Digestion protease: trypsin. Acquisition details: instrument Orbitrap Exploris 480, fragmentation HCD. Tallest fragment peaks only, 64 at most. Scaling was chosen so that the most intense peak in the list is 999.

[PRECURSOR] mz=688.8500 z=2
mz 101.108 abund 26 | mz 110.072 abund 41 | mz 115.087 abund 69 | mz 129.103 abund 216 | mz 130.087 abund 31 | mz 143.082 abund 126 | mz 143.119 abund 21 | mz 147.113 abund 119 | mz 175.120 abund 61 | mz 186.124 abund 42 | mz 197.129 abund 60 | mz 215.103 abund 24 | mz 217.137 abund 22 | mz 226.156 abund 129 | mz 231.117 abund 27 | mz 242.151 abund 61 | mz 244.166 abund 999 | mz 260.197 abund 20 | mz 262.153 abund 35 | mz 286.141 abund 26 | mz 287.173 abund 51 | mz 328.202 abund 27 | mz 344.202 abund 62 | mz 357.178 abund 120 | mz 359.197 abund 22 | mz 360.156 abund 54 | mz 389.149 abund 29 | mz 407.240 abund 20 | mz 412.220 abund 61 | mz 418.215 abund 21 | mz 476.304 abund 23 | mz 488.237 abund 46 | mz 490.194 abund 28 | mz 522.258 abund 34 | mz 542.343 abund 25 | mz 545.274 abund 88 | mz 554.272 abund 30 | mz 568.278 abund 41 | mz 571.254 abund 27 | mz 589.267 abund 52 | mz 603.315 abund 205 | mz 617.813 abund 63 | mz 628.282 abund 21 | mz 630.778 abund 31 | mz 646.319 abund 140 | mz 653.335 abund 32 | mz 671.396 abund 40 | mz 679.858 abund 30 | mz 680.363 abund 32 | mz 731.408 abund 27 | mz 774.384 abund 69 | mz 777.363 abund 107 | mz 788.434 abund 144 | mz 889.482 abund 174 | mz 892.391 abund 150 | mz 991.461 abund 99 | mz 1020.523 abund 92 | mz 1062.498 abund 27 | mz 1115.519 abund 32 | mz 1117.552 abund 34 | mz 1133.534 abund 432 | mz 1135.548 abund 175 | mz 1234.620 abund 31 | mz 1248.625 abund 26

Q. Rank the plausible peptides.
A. AAVDMTGKPFDPK (99%)

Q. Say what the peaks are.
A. immonium K at 101.11, a2 at 115.09, y1-H2O at 129.10, y1-NH3 at 130.09, b2 at 143.08, y1 at 147.11, GK internal at 186.12, VD internal at 215.10, y2-H2O at 226.16, b3 at 242.15, y2 at 244.17, AVD internal at 286.14, TGK internal at 287.17, b4 at 357.18, y3 at 359.20, PFD internal at 360.16, MTGK internal at 418.22, y10++ at 568.28, b6-H2O at 571.25, b6 at 589.27, y5 at 603.32, y11++ at 617.81, b7-H2O at 628.28, y12++ at 653.34, y6 at 731.41, b8 at 774.38, y7 at 788.43, y8 at 889.48, y9 at 1020.52, b11-H2O at 1115.52, b11 at 1133.53, y10 at 1135.55, y11 at 1234.62